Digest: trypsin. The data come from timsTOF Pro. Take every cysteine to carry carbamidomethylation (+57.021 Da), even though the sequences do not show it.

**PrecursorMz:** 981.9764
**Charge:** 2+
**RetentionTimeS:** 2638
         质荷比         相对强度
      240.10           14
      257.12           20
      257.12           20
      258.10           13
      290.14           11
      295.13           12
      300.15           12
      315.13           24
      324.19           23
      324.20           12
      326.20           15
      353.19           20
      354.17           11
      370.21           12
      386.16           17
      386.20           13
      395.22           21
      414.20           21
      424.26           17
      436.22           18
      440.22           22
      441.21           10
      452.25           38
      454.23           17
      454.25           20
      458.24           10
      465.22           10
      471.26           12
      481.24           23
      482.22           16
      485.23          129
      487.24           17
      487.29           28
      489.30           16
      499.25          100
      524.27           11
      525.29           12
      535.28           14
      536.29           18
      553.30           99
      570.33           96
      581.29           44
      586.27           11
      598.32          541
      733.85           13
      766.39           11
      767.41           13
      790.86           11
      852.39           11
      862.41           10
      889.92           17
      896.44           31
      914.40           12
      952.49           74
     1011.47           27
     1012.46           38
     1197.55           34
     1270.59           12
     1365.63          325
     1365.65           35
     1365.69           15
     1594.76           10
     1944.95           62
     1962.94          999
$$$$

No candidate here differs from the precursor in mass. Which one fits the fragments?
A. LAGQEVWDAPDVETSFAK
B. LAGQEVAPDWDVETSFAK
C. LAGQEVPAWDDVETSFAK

Best fit: C
Counting the matched b and y ions gives 8 for A, 10 for B and 12 for C.

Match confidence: 0.99
Marked peaks: {"1962.94": "prec", "598.32": "b6", "1365.63": "y12", "499.25": "b5", "553.30": "y5", "570.33": "a6", "952.49": "b9", "581.29": "b6-NH3", "452.25": "y4", "1197.55": "y10", "896.44": "y8", "1011.47": "y9", "315.13": "int. GQE", "481.24": "b5-H2O", "414.20": "int. GQEV", "353.19": "b4-NH3", "454.25": "int. VPAW", "257.12": "int. AGQ", "889.92": "y16++", "454.23": "int. QEVP", "482.22": "b5-NH3", "535.28": "y5-H2O", "370.21": "b4", "471.26": "a5", "766.39": "b8", "852.39": "y15-H2O++"}